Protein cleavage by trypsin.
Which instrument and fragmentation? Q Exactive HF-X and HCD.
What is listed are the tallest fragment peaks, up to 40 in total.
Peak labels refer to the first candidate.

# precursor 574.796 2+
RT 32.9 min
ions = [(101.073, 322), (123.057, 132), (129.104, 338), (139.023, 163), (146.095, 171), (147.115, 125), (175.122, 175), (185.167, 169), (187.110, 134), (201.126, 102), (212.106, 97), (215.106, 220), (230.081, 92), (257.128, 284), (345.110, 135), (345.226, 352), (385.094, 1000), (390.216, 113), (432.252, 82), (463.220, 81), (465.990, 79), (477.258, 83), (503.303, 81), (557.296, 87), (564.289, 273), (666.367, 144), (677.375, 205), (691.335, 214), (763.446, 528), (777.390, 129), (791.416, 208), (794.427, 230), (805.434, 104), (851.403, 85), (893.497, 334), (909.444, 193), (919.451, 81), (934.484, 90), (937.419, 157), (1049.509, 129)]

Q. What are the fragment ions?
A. 147.115 = y1, 477.258 = y4, 564.289 = y5, 677.375 = y6, 805.434 = y7, 934.484 = y8, 1049.509 = y9, 215.106 = b2, 129.104 = y1-H2O, 187.110 = a2, 101.073 = immonium Q

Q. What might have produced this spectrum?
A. VDEQLSAMQK
Assignment confidence: 0.99
Next best: n/a

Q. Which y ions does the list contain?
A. y1, y4, y5, y6, y7, y8 and y9.

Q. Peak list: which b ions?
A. b2.

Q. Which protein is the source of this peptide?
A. Transporter substrate-binding domain-containing protein (MX635_01400, A0AAW8R6K0, Carnobacterium divergens), residues 249 to 258 (not unique: other genes encoding it, 1).